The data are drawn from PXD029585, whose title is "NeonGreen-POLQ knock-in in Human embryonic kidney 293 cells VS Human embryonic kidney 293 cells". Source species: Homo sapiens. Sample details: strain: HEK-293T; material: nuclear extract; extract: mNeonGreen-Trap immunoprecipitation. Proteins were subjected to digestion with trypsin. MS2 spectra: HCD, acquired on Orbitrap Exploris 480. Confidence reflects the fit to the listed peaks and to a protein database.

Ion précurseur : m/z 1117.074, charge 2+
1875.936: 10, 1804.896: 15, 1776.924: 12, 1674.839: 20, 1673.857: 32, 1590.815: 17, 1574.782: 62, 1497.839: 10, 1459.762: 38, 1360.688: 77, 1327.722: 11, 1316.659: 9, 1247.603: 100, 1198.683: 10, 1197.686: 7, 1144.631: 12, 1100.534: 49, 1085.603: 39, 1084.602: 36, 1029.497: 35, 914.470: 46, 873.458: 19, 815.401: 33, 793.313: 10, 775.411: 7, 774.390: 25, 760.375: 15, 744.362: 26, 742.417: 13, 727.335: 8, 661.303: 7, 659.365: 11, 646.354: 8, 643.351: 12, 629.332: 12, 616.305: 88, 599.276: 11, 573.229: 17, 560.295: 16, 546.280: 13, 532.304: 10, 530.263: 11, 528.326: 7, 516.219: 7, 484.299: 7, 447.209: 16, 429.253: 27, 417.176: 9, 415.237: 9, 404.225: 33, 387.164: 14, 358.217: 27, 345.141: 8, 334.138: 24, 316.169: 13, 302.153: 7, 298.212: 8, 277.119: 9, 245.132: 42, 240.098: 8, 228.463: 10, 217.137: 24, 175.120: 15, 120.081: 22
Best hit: MLIAMVDVIFADVAQPDQTR
Confidence: very high
Close rivals: n/a
Modified residues: none
Monoisotopic mass: 2232.1283 Da
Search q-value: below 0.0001
Protein: rRNA 2'-O-methyltransferase fibrillarin (FBL, P22087)
Position in protein: 225-244
Precursor neutral mass: 2232.133 Da
Peak labels:
1875.936: 10 = y17, 1804.896: 15 = y16, 1776.924: 12 = unknown, 1674.839: 20 = unknown, 1673.857: 32 = y15, 1590.815: 17 = unknown, 1574.782: 62 = y14, 1497.839: 10 = unknown, 1459.762: 38 = y13, 1360.688: 77 = y12, 1327.722: 11 = unknown, 1316.659: 9 = unknown, 1247.603: 100 = y11, 1198.683: 10 = unknown, 1197.686: 7 = unknown, 1144.631: 12 = unknown, 1100.534: 49 = y10, 1085.603: 39 = unknown, 1084.602: 36 = unknown, 1029.497: 35 = y9, 914.470: 46 = y8, 873.458: 19 = b8, 815.401: 33 = y7, 793.313: 10 = unknown, 775.411: 7 = unknown, 774.390: 25 = b7, 760.375: 15 = unknown, 744.362: 26 = y6, 742.417: 13 = unknown, 727.335: 8 = y6-NH3, 661.303: 7 = unknown, 659.365: 11 = b6, 646.354: 8 = unknown, 643.351: 12 = unknown, 629.332: 12 = unknown, 616.305: 88 = y5, 599.276: 11 = y5-NH3, 573.229: 17 = unknown, 560.295: 16 = b5, 546.280: 13 = unknown, 532.304: 10 = unknown, 530.263: 11 = unknown, 528.326: 7 = unknown, 516.219: 7 = unknown, 484.299: 7 = unknown, 447.209: 16 = unknown, 429.253: 27 = b4, 417.176: 9 = unknown, 415.237: 9 = internal-IAMV, 404.225: 33 = y3, 387.164: 14 = unknown, 358.217: 27 = b3, 345.141: 8 = internal-DQT, 334.138: 24 = internal-FAD, 316.169: 13 = internal-IAM, 302.153: 7 = internal-AMV, 298.212: 8 = internal-LIA, 277.119: 9 = unknown, 245.132: 42 = b2, 240.098: 8 = unknown, 228.463: 10 = unknown, 217.137: 24 = a2, 175.120: 15 = y1, 120.081: 22 = imm(F)